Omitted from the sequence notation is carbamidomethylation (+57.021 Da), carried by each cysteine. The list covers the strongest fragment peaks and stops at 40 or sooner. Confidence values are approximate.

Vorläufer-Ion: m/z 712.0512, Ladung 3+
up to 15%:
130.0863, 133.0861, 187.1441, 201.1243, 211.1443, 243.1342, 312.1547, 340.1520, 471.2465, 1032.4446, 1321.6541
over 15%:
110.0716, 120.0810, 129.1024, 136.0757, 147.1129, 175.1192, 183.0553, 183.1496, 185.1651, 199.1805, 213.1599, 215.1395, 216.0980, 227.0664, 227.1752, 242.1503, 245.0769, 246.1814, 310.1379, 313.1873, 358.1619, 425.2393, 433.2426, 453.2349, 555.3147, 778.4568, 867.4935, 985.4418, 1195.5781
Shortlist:
1) EDLILVLQNDNPSKPPDVK, 90%
PTMs: none | Chemical formula: C94H156N24O32 | Mass error: +0.0 ppm | Explained intensity: 62% | Cleavages seen: 7 of 18 | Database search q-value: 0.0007
Peak assignments:
147.1129 y1 +K
246.1814 y2 +V
555.3147 y5 +PPD
867.4935 y8 +PSK
245.0769 b2 +ED
358.1619 b3 +L
471.2465 b4 +I
129.1024 y1-H2O
130.0863 y1-NH3
227.0664 b2-H2O
340.1520 b3-H2O
453.2349 b4-H2O
185.1651 int. LV-CO
199.1805 int. LI-CO
213.1599 int. LV
227.1752 int. LI
242.1503 int. LQ
310.1379 int. PPD
312.1547 int. PDV
313.1873 int. PSK

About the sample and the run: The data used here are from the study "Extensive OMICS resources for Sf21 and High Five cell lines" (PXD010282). Organisms in this study: Spodoptera frugiperda and Trichoplusia ni. Sample details: strain: Sf21; material: cells; extract: tryptic peptides, high pH reversed-phase prefractionated; method: MaxQuant Andromeda peak list, HCD FTMS. Enzyme: trypsin. Processing: isotope clusters collapsed and converted to charge 1; other peaks left as measured.